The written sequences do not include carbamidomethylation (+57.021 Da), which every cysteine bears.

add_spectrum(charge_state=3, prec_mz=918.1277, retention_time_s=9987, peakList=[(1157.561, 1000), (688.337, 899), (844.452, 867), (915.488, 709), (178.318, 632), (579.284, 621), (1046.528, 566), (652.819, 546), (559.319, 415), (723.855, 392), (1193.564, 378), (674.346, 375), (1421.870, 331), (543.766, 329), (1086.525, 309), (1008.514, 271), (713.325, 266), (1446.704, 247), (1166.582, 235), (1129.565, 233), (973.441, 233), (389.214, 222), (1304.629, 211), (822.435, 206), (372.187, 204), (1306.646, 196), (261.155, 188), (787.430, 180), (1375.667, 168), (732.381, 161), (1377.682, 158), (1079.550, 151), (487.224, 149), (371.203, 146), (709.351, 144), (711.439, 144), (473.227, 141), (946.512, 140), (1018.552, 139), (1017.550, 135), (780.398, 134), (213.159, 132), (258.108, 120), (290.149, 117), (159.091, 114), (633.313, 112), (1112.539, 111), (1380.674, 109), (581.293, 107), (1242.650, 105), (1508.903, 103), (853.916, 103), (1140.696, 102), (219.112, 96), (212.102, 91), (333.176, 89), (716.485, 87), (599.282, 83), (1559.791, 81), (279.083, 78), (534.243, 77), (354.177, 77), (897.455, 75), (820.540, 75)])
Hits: {"FPDPAANPYLAFAALM[+15.9949]MAGLDGIQNK": 0.60, "PFDPAANPYLAFAALM[+15.9949]MAGLDGIQNK": 0.30}
These differ by one swap of neighbours.
Peak annotations (first sequence):
212.102 → int. NP
219.112 → int. AF
261.155 → y2
279.083 → int. M[+15.9949]M
290.149 → int. AFA
354.177 → int. PAAN
371.203 → y3-H2O
372.187 → y3-NH3
389.214 → y3
559.319 → y5
599.282 → b6
674.346 → y6
713.325 → b7
787.430 → y7
844.452 → y8
915.488 → y9
973.441 → b9
1046.528 → y10
1086.525 → b10
1129.565 → a11
1157.561 → b11
1193.564 → y11
1242.650 → y12-CH4SO
1304.629 → b12
1306.646 → y12
1375.667 → b13
1377.682 → y13
1446.704 → b14
1559.791 → b15

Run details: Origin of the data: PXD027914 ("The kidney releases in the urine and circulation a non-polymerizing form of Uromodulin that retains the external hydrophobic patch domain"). Recorded for this sample: organism: Homo sapiens; method: Orbitrap Fusion Lumos, trypsin digest, EThcD. The digest was prepared with trypsin. Fragmentation | HCD.